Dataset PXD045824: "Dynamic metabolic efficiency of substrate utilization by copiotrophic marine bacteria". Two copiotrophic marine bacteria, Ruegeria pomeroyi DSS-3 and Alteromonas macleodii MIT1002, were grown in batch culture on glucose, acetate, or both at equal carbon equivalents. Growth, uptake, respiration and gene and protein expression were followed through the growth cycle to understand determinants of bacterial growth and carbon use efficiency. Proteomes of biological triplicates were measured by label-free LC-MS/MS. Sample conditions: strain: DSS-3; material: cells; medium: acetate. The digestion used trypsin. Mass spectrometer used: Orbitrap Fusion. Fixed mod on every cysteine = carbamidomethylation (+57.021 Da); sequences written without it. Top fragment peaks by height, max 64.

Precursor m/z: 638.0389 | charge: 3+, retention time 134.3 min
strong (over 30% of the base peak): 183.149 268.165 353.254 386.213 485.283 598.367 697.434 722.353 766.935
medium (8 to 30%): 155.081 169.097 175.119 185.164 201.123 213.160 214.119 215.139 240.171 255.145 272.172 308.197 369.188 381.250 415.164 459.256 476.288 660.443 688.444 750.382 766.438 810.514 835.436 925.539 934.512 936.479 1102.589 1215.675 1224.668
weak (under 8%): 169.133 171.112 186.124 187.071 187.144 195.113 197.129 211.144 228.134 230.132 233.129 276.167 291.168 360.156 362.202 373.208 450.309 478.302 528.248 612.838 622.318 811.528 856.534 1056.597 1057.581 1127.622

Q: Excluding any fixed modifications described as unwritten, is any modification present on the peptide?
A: No, there is none to report.

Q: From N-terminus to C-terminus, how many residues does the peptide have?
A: Peptide length = 18 residues.

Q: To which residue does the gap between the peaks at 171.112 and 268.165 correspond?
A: Observed 97.053, residue mass 97.053, matched to proline (P).

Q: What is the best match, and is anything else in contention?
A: LGPIPPLPAMDIVLVNPR - confident, 99%

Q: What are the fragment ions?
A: y5 = 598.367 | y6 = 697.434 | y4 = 485.283 | int PI-CO = 183.149 | a4 = 353.254 | y14^2+ M+1 = 766.935 | b3 = 268.165 | y3 = 386.213 | y2-NH3 = 255.145 | y14^2+ = 766.438 | b7 = 688.444 | y11 = 1224.668 | int PAMD = 415.164 | int PIP = 308.197 | y2 = 272.172 | y7 = 810.514 | b4 = 381.250 | y1 = 175.119 | b11 = 1102.589 | y8 = 925.539 | int PA = 169.097 | y3-NH3 = 369.188 | b12 = 1215.675 | int IV = 213.160 | a3 = 240.171 | int PPLPA = 476.288 | int IV-CO = 185.164 | a7 = 660.443 | int GP = 155.081 | int VN = 214.119 | y10 = 1127.622 | int PI = 211.144 | b5 = 478.302 | int PAMDI = 528.248 | y9 = 1056.597 | b9 = 856.534 | b2 = 171.112 | y11^2+ = 612.838 | int PP = 195.113 | int VN-CO = 186.124 | a5 = 450.309 | int MDI = 360.156